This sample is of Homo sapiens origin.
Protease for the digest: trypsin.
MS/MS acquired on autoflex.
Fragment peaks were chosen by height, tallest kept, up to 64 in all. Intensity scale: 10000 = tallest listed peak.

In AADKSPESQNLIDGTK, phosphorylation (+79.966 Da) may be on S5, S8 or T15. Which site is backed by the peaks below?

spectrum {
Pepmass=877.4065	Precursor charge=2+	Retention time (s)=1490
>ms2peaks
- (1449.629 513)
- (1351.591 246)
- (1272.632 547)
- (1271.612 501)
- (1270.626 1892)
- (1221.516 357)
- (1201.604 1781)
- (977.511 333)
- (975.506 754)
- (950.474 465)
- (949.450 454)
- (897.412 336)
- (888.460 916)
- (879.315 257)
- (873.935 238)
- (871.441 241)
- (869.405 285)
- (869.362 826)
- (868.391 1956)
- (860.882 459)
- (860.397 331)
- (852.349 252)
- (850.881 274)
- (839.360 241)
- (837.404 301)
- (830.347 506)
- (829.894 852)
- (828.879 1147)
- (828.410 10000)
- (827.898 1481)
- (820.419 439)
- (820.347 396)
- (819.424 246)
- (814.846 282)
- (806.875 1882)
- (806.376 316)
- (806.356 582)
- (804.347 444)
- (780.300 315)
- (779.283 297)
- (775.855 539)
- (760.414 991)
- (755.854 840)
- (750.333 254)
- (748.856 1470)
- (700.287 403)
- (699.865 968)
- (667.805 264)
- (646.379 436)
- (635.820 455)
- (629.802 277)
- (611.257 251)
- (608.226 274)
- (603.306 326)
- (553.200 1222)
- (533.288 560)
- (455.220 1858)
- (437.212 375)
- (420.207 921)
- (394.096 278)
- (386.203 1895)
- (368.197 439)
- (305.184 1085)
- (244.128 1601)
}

S5 carries the modification: AADKS[+79.9663]PESQNLIDGTK. S5, not S8, is consistent with b(5) at 553.200, y(9) at 975.506 and y(11) at 1201.604. The assignment to S5 agrees with y(3) at 305.184, b(5) at 553.200 and y(11) at 1201.604, while the assignment to T15 does not.

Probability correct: 99%
Explained peaks:
y(3) 305.184
y(4) 420.207
y(5) 533.288
y(6) 646.379
y(7) 760.414
y(9) 975.506
y(11) 1201.604
y(13)^2 748.856
y(14)^2 806.376
b(4) 386.203
b(5) 553.200
b(7) 779.283
b(11) 1221.516
b(11)^2 611.257
b(12)^2 667.805
b(13) 1449.629
b(15)^2 804.347
y(8)-NH3 871.441
y(12)-H3PO4 1270.626
y(12)-NH3 1351.591
y(12)-H3PO4^2 635.820
y(13)-H3PO4^2 699.865
b(4)-H2O 368.197
b(5)-H3PO4 455.220
prec-H3PO4^2 828.410
prec-H2O^2 868.391
int DK 244.128